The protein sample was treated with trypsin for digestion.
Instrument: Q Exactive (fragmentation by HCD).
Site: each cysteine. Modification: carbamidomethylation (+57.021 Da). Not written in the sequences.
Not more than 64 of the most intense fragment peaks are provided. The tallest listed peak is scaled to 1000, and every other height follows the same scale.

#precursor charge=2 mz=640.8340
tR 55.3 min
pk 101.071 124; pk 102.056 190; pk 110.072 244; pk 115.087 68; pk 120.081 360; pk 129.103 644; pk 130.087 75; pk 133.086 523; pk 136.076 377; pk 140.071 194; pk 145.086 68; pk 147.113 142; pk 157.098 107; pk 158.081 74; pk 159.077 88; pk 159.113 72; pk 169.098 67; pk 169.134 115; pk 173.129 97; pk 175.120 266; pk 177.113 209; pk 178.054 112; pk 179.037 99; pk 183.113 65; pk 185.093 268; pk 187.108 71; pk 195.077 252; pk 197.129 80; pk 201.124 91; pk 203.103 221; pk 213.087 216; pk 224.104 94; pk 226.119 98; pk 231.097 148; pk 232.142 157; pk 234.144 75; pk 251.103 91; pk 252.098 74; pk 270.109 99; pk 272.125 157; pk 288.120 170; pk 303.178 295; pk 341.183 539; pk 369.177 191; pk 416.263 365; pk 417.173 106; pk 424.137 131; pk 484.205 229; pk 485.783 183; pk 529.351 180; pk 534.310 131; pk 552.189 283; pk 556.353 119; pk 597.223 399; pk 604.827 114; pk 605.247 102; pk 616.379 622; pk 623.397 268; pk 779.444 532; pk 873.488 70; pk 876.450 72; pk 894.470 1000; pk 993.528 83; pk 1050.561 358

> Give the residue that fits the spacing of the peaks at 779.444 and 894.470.
The residue matching the gap of 115.026 is aspartate (D), residue mass 115.027.

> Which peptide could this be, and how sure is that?
ETGVDYSILAGR - 0.99

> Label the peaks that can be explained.
102.06 is a1, 129.10 is int GV-CO, 136.08 is imm Y, 157.10 is int GV, 159.08 is int TG, 173.13 is int SI-CO, 175.12 is y1, 183.11 is int SI-H2O, 201.12 is int SI, 203.10 is a2, 213.09 is b2-H2O, 231.10 is b2, 232.14 is y2, 251.10 is int YS, 270.11 is b3-H2O, 272.13 is int GVD, 288.12 is b3, 303.18 is y3, 369.18 is b4-H2O, 416.26 is y4, 484.21 is b5-H2O, 529.35 is y5, 616.38 is y6, 779.44 is y7, 894.47 is y8, 1050.56 is y10

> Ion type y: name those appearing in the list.
y1, y2, y3, y4, y5, y6, y7, y8 and y10.